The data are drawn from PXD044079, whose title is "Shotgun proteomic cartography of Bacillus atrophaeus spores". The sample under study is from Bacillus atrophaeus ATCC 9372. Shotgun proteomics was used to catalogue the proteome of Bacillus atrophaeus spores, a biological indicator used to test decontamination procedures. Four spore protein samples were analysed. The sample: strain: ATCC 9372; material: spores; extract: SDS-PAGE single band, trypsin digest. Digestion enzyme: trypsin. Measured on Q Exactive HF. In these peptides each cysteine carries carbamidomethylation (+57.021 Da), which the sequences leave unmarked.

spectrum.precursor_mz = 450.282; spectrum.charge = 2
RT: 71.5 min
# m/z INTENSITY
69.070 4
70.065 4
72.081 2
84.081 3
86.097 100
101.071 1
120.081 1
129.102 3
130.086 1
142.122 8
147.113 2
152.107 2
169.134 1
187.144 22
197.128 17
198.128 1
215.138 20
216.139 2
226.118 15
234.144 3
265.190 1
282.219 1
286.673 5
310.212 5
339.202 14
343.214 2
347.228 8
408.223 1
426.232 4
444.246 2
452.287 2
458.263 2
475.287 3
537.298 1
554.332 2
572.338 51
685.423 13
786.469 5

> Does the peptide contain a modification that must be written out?
No.

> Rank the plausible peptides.
ITIPQISK
Reliability: 99%

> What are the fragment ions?
70.065 imm(P) | 84.081 imm(K-NH3) | 86.097 imm(L/I) | 101.071 imm(Q) | 129.102 y1-H2O | 130.086 y1-NH3 | 147.113 y1 | 187.144 a2 | 197.128 b2-H2O | 215.138 b2 | 216.139 b2 M+1 | 226.118 internal-PQ | 234.144 y2 | 286.673 y5^2+ | 310.212 b3-H2O | 339.202 internal-IPQ | 343.214 y6^2+ | 347.228 y3 | 426.232 internal-PQIS | 452.287 internal-IPQI | 458.263 y4-NH3 | 475.287 y4 | 554.332 y5-H2O | 572.338 y5 | 685.423 y6 | 786.469 y7